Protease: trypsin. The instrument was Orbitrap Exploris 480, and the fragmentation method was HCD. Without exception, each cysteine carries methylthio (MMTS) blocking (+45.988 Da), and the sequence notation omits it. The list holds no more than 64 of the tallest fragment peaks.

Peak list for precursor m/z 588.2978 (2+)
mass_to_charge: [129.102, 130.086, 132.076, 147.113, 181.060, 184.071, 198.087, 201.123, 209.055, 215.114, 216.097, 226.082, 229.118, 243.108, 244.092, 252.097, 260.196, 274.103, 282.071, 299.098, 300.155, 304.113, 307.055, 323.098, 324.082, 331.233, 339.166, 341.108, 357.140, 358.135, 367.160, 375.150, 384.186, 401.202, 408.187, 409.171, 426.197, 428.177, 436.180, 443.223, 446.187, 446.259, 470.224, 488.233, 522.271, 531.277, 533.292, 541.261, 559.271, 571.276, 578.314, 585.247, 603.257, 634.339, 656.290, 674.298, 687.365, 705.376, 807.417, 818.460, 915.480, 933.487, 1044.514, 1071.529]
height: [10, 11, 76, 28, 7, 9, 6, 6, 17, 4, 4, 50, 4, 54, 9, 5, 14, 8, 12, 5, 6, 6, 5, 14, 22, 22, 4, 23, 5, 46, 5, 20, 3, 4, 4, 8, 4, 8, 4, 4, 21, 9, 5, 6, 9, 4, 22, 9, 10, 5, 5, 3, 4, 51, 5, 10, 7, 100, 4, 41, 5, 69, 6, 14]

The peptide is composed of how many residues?
11 residues in total.

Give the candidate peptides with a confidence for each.
NQDIATSDAIK, probability 0.99

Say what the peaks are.
| m/z | ion |
|---|---|
| 147.113 | y1 |
| 260.196 | y2 |
| 331.233 | y3 |
| 446.259 | y4 |
| 533.292 | y5 |
| 634.339 | y6 |
| 705.376 | y7 |
| 818.460 | y8 |
| 933.487 | y9 |
| 531.277 | y10^2 |
| 243.108 | b2 |
| 358.135 | b3 |
| 129.102 | y1-H2O |
| 130.086 | y1-NH3 |
| 687.365 | y7-H2O |
| 915.480 | y9-H2O |
| 1044.514 | y10-NH3 |
| 522.271 | y10-H2O^2 |
| 226.082 | b2-NH3 |
| 341.108 | b3-NH3 |
| 215.114 | a2 |
| 201.123 | internal-DI-CO |
| 216.097 | internal-QD-CO |
| 229.118 | internal-DI |
| 244.092 | internal-QD |
| 274.103 | internal-SDA |
| 300.155 | internal-DIA |
| 304.113 | internal-TSD |
| 375.150 | internal-ATSD |
| 401.202 | internal-DIAT |

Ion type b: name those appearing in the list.
b2 and b3.

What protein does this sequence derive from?
Dynamin-type G domain-containing protein (AXG93_3426s1280, A0A176VES3), residues 183 to 193 (other genes whose proteins hold it: 3).

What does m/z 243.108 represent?
m/z 243.108 is labelled b2, which refers to the first 2 residues (NQ), charge 1+.

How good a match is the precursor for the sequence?
Computed m/z 588.2988, giving -1.6 ppm error.